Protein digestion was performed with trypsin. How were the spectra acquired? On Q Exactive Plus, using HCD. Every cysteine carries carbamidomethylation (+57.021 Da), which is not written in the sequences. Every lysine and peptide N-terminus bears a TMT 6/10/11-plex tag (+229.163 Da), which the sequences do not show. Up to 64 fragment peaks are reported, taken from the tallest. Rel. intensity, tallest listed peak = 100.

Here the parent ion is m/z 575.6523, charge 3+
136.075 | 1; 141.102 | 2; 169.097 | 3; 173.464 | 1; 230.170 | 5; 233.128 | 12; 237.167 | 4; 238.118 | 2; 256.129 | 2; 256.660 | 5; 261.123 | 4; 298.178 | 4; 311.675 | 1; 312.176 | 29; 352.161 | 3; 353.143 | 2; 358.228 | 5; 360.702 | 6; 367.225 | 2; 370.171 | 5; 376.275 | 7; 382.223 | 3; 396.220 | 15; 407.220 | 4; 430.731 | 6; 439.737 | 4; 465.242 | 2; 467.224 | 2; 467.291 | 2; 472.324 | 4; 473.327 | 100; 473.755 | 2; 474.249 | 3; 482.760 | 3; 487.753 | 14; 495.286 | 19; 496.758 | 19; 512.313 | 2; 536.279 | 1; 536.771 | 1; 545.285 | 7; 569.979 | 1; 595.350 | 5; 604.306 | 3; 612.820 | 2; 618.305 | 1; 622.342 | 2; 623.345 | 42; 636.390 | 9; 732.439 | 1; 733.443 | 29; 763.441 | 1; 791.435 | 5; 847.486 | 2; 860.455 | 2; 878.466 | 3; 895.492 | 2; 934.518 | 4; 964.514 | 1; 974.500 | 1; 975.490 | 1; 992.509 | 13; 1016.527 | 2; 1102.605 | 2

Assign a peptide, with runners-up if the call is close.
QHQPASNPYPK
How sure: firm

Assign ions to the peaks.
376.28 y1+ | 473.33 y2+ | 237.17 y2++ | 636.39 y3+ | 733.44 y4+ | 367.23 y4++ | 847.49 y5+ | 934.52 y6+ | 1102.61 y8+ | 358.23 b1+ | 495.29 b2+ | 623.35 b3+ | 312.18 b3++ | 360.70 b4++ | 791.44 b5+ | 396.22 b5++ | 878.47 b6+ | 439.74 b6++ | 992.51 b7+ | 496.76 b7++ | 545.29 b8++ | 860.46 b6-H2O+ | 430.73 b6-H2O++ | 974.50 b7-H2O+ | 975.49 b7-NH3+ | 487.75 b7-H2O++ | 536.28 b8-H2O++ | 536.77 b8-NH3++ | 618.31 b9-NH3++ | 467.29 a2+ | 595.35 a3+ | 763.44 a5+ | 964.51 a7+ | 569.98 parent-NH3+++ | 141.10 int. PA-CO | 169.10 int. PA | 233.13 int. PY-CO | 238.12 int. PAS-H2O | 256.13 int. PAS | 261.12 int. PY | 370.17 int. PASN | 467.22 int. PASNP | 136.08 immonium Y | 230.17 tag ion

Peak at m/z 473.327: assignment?
The signal at m/z 473.327 corresponds to y2+, namely the last 2 residues (PK), charge 1+.